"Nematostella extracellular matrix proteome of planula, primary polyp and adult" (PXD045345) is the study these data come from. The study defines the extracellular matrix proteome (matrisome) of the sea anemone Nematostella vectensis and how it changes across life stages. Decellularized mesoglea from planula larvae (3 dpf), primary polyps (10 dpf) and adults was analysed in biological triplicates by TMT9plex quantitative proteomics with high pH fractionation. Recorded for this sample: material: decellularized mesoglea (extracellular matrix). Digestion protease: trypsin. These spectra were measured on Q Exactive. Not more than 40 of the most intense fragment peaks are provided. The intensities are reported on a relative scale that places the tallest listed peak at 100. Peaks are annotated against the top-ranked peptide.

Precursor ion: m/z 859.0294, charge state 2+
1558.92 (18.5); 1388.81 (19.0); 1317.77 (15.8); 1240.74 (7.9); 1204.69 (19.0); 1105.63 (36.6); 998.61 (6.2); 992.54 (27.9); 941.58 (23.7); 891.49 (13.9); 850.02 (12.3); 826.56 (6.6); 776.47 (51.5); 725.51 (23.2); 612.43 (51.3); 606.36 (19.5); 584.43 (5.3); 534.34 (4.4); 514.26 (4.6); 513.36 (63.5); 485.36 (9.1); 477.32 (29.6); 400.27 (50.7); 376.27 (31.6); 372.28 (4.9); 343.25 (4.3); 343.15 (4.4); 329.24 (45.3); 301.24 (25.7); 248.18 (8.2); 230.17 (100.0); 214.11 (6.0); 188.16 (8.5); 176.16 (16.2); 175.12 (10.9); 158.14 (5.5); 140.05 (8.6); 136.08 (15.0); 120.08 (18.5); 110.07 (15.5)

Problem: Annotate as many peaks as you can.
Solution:
| m/z | ion |
|---|---|
| 230.17 | intact tag |
| 301.24 | a(1) |
| 329.24 | b(1) |
| 372.28 | a(2) |
| 376.27 | y(1) |
| 400.27 | b(2) |
| 477.32 | y(2) |
| 485.36 | a(3) |
| 513.36 | b(3) |
| 584.43 | a(4) |
| 606.36 | y(3) |
| 612.43 | b(4) |
| 725.51 | b(5) |
| 776.47 | y(5) |
| 826.56 | b(6) |
| 850.02 | parent-H2O++ |
| 891.49 | y(6) |
| 941.58 | b(7) |
| 992.54 | y(7) |
| 998.61 | b(8) |
| 1105.63 | y(8) |
| 1204.69 | y(9) |
| 1240.74 | b(10) |
| 1317.77 | y(10) |
| 1388.81 | y(11) |

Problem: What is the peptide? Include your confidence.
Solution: [+229.1629]-VALVLTDGIQ[+0.9840]TK[+229.1629] - confident

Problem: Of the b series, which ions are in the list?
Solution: b1, b2, b3, b4, b5, b6, b7, b8 and b10.

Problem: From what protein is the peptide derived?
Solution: Collagen alpha-3(VI) chain (NEMVEDRAFT_v1g213152, A7SJB7), residues 57 to 68.

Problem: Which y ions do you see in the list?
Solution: y1, y2, y3, y5, y6, y7, y8, y9, y10 and y11.

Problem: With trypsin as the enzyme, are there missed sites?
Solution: Zero missed sites.